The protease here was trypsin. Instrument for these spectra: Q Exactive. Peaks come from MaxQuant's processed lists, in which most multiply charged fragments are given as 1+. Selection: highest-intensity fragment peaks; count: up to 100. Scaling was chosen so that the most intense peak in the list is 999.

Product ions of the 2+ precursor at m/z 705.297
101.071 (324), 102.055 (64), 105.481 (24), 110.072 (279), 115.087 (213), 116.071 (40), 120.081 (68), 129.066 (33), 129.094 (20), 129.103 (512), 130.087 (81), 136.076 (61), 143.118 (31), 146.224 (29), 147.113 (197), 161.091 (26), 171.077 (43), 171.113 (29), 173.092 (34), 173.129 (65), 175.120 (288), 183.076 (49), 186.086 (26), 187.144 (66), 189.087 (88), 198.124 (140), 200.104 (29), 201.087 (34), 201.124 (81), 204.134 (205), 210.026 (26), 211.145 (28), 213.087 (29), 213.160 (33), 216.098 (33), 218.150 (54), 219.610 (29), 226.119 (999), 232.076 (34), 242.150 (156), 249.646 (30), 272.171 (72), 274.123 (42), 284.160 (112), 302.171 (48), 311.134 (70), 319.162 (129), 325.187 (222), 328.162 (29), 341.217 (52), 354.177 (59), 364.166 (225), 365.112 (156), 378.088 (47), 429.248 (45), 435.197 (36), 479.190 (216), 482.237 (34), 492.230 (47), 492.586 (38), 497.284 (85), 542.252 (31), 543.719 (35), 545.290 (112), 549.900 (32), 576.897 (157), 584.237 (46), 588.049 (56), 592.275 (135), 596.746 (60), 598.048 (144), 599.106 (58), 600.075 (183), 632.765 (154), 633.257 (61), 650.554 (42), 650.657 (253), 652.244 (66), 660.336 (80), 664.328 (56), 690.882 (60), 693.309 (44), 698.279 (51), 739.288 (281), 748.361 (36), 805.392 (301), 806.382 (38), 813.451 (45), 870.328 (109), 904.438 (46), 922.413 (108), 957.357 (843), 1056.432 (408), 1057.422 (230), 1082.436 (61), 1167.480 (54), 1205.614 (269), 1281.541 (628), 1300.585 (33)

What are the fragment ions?
a2: 101.07
b2: 129.07
y1-18: 129.10
y1-17: 130.09
y1: 147.11
a3: 198.12
y2: 204.13
b3: 226.12
int(AC[Carbamidomethyl]): 232.08
int(PQV): 325.19
b4: 354.18
y3: 364.17
y5: 492.23
y11-17(2+): 584.24
y12-17(2+): 632.77
y7: 739.29
y8: 870.33
y9: 957.36
y10: 1056.43
y12: 1281.54

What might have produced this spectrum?
- GAPQVSMSC[Carbamidomethyl]GAC[Carbamidomethyl]GK [90%]

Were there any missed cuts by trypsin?
Count: 0.

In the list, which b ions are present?
b2, b3 and b4.

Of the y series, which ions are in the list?
y1, y2, y3, y5, y7, y8, y9, y10 and y12.

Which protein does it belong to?
Eukaryotic translation initiation factor 5, putative (Tb10.70.4880, Q38BW8), residues 121 to 134.